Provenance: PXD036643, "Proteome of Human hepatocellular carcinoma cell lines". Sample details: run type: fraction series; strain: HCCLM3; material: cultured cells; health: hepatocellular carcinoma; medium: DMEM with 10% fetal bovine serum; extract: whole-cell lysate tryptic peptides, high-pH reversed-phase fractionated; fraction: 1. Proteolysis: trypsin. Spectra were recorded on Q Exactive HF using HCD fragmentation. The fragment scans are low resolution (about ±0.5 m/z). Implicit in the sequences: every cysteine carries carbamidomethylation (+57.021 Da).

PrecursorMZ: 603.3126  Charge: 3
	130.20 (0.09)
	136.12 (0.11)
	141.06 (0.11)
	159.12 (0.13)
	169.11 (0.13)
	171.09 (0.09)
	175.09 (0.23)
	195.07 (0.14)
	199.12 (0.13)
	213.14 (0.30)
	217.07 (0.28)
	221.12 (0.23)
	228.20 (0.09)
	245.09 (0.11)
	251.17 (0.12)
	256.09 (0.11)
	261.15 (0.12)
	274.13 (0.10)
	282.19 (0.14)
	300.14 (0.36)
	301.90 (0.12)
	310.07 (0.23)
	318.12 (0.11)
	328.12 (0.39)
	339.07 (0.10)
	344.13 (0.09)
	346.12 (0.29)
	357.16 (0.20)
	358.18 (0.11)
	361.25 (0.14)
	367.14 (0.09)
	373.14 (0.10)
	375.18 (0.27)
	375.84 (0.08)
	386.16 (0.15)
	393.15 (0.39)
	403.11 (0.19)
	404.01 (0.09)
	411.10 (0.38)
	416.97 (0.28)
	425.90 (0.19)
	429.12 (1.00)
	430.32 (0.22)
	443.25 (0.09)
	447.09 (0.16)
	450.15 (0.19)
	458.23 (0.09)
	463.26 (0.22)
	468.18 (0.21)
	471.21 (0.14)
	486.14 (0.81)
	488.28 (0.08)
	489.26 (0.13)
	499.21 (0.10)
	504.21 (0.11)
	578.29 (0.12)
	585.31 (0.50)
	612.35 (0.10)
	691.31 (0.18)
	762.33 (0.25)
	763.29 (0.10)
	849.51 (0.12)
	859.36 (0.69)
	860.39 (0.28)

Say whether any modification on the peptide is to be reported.
No modification to report.

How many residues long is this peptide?
It has 15 residues.

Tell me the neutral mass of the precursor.
Neutral mass = 3 × (m/z − 1.00728) = 1806.916 Da.

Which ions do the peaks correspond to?
m/z 175.09: y1
m/z 463.26: y3
m/z 578.29: y4
m/z 691.31: y5
m/z 762.33: y6
m/z 859.36: y7
m/z 386.16: b3
m/z 499.21: b4
m/z 612.35: b5
m/z 375.18: b6²⁺
m/z 425.90: b7²⁺
m/z 411.10: b11³⁺
m/z 318.12: y2-NH3
m/z 221.12: a2
m/z 763.29: y6 13C
m/z 860.39: y7 13C

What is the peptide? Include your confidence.
  TFHLLHTVPALDQCR [0.99]

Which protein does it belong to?
DDB1- and CUL4-associated factor 1 (DCAF1, Q9Y4B6), residues 1284 to 1298.

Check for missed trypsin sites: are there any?
No.

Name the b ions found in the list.
b3, b4, b5, b6, b7 and b11.